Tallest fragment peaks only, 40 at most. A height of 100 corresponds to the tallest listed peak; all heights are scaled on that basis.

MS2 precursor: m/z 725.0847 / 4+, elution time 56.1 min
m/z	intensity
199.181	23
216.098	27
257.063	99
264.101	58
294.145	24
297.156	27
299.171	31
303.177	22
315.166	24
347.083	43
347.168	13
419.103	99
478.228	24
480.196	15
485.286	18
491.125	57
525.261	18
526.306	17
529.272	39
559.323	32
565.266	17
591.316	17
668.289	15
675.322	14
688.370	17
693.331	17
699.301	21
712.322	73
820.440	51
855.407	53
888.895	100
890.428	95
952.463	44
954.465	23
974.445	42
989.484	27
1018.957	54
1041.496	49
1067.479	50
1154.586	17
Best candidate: QGPGGPAQAPPYPGMNRTDDMMVPEQR
Certainty: 90%
Formula: C121H189N37O40S3
Theoretical neutral mass: 2896.3055 Da
Intensity explained: 28%
Bond coverage: 7 of 26
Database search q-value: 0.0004
Protein match: AT-rich interactive domain-containing protein 1B (Arid1b, E9Q4N7)
Organism: Mus musculus
Stretches of unproven order: Q1-Q8, P11-Y12, P13-D20, M21-V23, P24-E25, Q26-R27
Fragment matches: 297.156 [int. PAQ], 303.177 [y2], 529.272 [y4], 675.322 [b8-H2O], 693.331 [b8], 888.895 [y15²⁺], 890.428 [y7], 1018.957 [y17²⁺], 1067.479 [y18²⁺]

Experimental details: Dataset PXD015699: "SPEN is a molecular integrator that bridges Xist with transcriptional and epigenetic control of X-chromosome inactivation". This one is from Mus musculus. The sample: material: nuclear extract; extract: GFP-trap immunoprecipitate. The protein sample was treated with trypsin for digestion. The instrument in this experiment was Q Exactive HF-X; ions were fragmented by HCD.